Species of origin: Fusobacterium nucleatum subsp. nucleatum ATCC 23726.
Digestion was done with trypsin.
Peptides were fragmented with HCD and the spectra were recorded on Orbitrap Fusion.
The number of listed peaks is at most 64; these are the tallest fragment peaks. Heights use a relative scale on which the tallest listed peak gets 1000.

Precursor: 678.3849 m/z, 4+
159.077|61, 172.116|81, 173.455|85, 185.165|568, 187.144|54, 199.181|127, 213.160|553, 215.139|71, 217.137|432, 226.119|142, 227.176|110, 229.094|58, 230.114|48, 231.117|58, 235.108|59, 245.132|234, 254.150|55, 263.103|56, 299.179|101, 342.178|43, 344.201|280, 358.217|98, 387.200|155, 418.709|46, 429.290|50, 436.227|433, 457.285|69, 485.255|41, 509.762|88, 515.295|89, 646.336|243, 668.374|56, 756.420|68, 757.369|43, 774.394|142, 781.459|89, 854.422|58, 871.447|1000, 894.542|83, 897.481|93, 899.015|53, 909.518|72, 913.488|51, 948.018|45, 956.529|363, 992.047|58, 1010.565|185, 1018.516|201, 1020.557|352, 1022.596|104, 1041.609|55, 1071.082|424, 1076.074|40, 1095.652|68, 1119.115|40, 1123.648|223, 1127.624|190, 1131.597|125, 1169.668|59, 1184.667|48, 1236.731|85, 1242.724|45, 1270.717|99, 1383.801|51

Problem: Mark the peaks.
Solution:
y3 387.200
y4 515.295
y5 646.336
y6 774.394
y7 871.447
y7 2+ 436.227
y8 1018.516
y8 2+ 509.762
y9 1131.597
y16 2+ 956.529
y17 2+ 992.047
y18 2+ 1020.557
y19 2+ 1071.082
y20 2+ 1127.624
b2 213.160
b3 344.201
b4 457.285
y6-NH3 757.369
y7-NH3 854.422
y16-NH3 2+ 948.018
y20-NH3 2+ 1119.115
b8-H2O 781.459
a2 185.165
a4 429.290
internal-TG 159.077
internal-LT-CO 187.144
internal-LL-CO 199.181
internal-LT 215.139
internal-ML-CO 217.137
internal-PQ 226.119
internal-LL 227.176
internal-TGA 230.114
internal-VM 231.117
internal-ML 245.132
internal-MLL 358.217
internal-PQMK 485.255
internal-PSIRDV 668.374

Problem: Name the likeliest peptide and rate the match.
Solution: LVMLLTGAPSIRDVILFPQMKPRD, probability 99%

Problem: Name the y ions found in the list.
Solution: y3, y4, y5, y6, y7, y8, y9, y16, y17, y18, y19 and y20.

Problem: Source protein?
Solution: Lysine--tRNA ligase (lysS, Q8RG52), residues 470 to 493.